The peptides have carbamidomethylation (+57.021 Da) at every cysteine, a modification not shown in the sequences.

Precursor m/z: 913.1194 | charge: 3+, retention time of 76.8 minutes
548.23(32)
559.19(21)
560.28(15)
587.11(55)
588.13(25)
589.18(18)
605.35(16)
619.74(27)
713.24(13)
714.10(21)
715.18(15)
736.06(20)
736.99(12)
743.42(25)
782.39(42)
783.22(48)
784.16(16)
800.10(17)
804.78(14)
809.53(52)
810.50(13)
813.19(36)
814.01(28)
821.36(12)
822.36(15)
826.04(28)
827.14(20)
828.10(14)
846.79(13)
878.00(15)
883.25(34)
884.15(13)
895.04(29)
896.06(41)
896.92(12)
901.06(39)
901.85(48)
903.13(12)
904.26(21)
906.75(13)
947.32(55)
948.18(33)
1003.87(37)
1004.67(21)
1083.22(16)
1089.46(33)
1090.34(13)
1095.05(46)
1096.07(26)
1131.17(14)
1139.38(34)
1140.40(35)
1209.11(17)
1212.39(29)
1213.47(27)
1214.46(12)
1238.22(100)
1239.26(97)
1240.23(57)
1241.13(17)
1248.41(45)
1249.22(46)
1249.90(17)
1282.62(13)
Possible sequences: {"QIAFTGLLSNKPEENPDFFNWNR": "99%"}
PTMs: none | Precursor mass error: +2.5 ppm | Explained intensity: 19% | Bond coverage: 10 of 22 | Order not shown by the fragments: Q1-I2, A3-F4, G6-L7, P12-E14, N15-D17, F18-R23
Labelled peaks: 883.25 [y6] | 605.35 [y9 2+] | 783.22 [y12 2+] | 846.79 [y13 2+] | 904.26 [y14 2+] | 947.32 [y15 2+] | 1003.87 [y16 2+] | 1089.46 [y18 2+] | 1139.38 [y19 2+] | 1248.41 [y21 2+] | 884.15 [y6 M+1]

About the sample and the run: Untargeted LC-MS runs of samples labelled Opuntia (prickly pear cactus), in two groups coded E and EndoR that were acquired on different occasions. Digestion enzyme: trypsin. Fragment ions were generated by CID. Fragments were measured at unit resolution, so match them within 0.5 m/z.